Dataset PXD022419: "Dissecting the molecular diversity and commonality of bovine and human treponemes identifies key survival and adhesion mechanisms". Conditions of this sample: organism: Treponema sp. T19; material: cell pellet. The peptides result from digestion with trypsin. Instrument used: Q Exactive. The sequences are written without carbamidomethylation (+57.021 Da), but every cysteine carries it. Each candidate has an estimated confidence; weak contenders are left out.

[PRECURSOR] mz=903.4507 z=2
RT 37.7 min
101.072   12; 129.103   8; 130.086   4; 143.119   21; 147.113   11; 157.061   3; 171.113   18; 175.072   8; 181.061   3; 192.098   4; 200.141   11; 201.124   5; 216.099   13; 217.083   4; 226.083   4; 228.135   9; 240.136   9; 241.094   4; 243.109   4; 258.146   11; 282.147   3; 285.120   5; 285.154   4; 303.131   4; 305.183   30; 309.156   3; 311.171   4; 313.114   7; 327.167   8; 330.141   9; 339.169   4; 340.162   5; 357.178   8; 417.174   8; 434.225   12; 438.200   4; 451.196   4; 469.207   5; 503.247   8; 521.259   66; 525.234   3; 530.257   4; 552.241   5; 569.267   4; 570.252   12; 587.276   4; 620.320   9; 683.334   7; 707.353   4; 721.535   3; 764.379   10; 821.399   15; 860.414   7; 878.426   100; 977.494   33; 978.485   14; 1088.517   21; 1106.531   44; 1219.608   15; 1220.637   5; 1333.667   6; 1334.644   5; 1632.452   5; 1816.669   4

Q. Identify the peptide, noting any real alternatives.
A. GLSSQNIEVGGGSVSEGTK (99%)

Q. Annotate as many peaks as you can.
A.
878.426  y_10
521.259  y_5
1106.531  y_12
977.494  y_11
305.183  y_3
1088.517  y_12-18
143.119  a_2
171.113  b_2
1219.608  y_13
821.399  y_9
216.099  internal SQ
570.252  b_6-17
434.225  y_4
101.072  Imm-Q
258.146  b_3
200.141  internal NI-28
147.113  y_1
764.379  y_8
620.320  y_6
228.135  internal NI
330.141  internal SQN
240.136  b_3-18
357.178  internal NIE
503.247  y_5-18
327.167  b_4-18
417.174  internal SSQN
129.103  y_1-18
175.072  internal SS
860.414  y_10-18
683.334  b_7-17
1333.667  y_14
285.120  internal SSQ-18
201.124  internal LS
243.109  internal QN
587.276  b_6
217.083  internal SE
303.131  internal SSQ
569.267  b_6-18
339.169  internal NIE-18
707.353  y_7
130.086  y_1-17
157.061  internal SS-18

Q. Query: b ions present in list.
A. b2, b3 and b6.